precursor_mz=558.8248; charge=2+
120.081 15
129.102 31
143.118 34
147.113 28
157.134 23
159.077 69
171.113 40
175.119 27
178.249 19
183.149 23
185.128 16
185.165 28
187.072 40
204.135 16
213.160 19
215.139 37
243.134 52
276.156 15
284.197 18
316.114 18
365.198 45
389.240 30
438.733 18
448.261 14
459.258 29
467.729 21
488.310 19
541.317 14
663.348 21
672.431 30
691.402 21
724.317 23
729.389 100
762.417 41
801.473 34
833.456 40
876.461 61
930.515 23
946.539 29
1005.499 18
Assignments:
762.42  y7
171.11  b2
833.46  y8
143.12  a2
129.10  y1-H2O
946.54  y9
147.11  y1
284.20  b3
204.14  y2
448.26  y4
Best match: VALATNVMLGK
Assignment confidence: 99%
Matched intensity: 24%
Backbone bonds with an ion: 6 of 10
Neutral mass: 1115.635 Da
Termini: one end was not made by the enzyme

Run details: This sample is of Moorella thermoacetica ATCC 39073 origin. Recorded for this sample: strain: ATCC 39073. Cleavage enzyme: trypsin. Recorded with HCD fragmentation (instrument: Orbitrap Fusion Lumos).